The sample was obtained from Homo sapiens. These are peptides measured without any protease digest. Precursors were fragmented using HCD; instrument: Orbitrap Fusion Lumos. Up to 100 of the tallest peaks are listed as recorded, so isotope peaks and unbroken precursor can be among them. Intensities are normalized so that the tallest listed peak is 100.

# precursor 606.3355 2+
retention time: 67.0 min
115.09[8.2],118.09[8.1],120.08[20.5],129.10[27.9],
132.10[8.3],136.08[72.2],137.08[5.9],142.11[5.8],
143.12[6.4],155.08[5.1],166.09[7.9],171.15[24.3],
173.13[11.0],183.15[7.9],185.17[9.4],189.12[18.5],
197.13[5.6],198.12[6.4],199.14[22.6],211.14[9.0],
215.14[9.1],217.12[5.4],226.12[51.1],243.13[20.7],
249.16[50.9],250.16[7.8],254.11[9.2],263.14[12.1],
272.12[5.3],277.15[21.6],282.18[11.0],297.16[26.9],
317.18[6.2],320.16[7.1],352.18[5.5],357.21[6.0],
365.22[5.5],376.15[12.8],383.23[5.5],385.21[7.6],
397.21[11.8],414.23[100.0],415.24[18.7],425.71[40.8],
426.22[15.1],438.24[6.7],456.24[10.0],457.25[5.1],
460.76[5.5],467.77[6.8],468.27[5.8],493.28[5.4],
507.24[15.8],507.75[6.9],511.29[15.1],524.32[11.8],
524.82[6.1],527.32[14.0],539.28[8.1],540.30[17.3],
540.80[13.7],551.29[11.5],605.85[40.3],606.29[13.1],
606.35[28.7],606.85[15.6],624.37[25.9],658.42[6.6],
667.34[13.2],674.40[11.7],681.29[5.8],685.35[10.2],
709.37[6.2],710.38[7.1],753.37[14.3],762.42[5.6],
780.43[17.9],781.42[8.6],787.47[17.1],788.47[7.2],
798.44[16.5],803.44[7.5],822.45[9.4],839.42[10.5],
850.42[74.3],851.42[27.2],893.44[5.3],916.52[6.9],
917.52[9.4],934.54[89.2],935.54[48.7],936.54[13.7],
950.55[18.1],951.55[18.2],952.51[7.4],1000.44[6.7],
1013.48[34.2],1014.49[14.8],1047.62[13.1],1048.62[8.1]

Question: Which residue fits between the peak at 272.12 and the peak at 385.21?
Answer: That is a gap of 113.09, so it matches leucine or isoleucine (L/I) (residue mass 113.08).

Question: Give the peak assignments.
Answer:
mz,ion
118.09,y1 +V
189.12,y2 +A
317.18,y3 +Q
414.23,y4 +P
527.32,y5 +I
272.12,b3 +SSP
385.21,b4 +L
456.24,b5 +A
685.35,b7 +TQ
798.44,b8 +I
397.21,y4-17
254.11,b3-18
438.24,b5-18
539.28,b6-18
667.34,b7-18
780.43,b8-18
357.21,a4
415.24,y4 isotope
457.25,b5 isotope
781.42,b8-18 isotope

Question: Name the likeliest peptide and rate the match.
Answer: {"SSPLATQIPQAV": 0.99}

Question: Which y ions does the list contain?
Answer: y1, y2, y3, y4 and y5.